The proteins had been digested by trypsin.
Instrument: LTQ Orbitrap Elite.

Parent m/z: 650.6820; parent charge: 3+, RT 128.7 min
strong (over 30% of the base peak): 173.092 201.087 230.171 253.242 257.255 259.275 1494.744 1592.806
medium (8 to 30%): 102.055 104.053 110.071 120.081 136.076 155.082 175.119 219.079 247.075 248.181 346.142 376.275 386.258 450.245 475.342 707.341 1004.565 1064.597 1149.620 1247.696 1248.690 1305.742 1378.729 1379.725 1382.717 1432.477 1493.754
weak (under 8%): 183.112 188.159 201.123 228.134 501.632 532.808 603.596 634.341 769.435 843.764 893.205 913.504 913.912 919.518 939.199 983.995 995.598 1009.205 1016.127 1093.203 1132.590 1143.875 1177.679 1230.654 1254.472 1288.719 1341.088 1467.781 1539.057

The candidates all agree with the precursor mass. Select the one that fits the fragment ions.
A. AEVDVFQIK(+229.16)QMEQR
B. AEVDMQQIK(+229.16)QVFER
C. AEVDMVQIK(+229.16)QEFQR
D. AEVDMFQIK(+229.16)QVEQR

C

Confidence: 99%
Peak labels: 102.055 imm. E | 104.053 imm. M | 120.081 imm. F | 173.092 a2 | 175.119 y1 | 201.087 b2 | 230.171 cleaved tag | 346.142 internal VDM | 450.245 y3 | 532.808 y6^2 | 707.341 y5 | 1064.597 y6 | 1177.679 y7 | 1288.719 y8-NH3 | 1305.742 y8